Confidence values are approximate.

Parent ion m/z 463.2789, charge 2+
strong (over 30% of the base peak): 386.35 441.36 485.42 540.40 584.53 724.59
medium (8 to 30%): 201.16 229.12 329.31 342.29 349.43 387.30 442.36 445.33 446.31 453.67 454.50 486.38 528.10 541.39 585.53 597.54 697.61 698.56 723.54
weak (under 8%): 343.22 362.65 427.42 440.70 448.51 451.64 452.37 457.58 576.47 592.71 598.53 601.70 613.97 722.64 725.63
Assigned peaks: 485.42: y5, 441.36: b4, 540.40: b5, 386.35: y4, 584.53: y6, 342.29: b3, 541.39: b5 isotope, 486.38: y5 isotope, 723.54: a8, 442.36: b4 isotope, 697.61: y7, 454.50: p-H2O++, 585.53: y6 isotope, 597.54: b6, 329.31: y3, 387.30: y4 isotope, 349.43: y7++, 229.12: b2, 201.16: a2, 698.56: y7 isotope, 598.53: b6 isotope
Sequences that fit:
1. DLLVVGPGR (99%)
Mods: none
Calculated monoisotopic mass: 924.5393 Da
Intensity explained: 81%
Bond coverage: 5 of 8
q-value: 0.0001
Neutral mass: 924.543 Da
Order not fixed by the main ion series: D1-L2, P7-R9

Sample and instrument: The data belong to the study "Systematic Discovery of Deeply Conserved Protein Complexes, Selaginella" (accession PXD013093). Taxonomy: Selaginella moellendorffii. Conditions of this sample: run type: fraction series; material: green tissue; extract: native protein extract, size exclusion chromatography; fraction: SEC fraction 26. Enzymatic digestion was performed using trypsin. Analysis was carried out on Orbitrap Fusion Lumos. Fragment m/z values are accurate only to about 0.5.